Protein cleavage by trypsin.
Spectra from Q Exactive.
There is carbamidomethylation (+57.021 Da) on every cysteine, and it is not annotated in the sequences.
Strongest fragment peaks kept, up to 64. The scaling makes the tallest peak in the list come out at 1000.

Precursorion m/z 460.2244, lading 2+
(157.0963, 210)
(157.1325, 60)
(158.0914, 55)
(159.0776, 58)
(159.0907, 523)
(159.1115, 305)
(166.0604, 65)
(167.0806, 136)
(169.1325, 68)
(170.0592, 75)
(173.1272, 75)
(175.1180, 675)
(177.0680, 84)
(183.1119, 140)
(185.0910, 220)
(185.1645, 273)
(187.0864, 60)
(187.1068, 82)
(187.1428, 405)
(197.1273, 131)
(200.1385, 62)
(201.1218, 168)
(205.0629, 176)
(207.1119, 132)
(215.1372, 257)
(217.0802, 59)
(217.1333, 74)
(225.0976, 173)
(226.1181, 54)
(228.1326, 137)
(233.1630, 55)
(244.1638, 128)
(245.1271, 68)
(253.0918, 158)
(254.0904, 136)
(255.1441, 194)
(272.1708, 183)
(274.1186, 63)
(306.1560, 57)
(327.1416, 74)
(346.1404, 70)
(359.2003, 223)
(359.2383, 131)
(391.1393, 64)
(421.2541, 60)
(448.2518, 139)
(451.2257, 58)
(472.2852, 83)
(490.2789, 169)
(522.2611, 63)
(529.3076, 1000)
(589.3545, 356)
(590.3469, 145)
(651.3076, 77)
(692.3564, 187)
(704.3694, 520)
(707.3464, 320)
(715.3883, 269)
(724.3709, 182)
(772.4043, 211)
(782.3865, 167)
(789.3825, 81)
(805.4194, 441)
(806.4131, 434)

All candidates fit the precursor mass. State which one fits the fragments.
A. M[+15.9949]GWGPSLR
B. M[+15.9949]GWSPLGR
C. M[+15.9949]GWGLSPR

C - M[+15.9949]GWGLSPR.

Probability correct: 99%
Assigned peaks:
158.0914,y1-NH3
159.0907,immonium W
175.1180,y1
177.0680,a2
205.0629,b2
228.1326,y4-NH3(2+)
255.1441,y2-NH3
272.1708,y2
327.1416,b3-CH4SO
359.2003,y3
391.1393,b3
472.2852,y4
529.3076,y5
715.3883,y6
772.4043,y7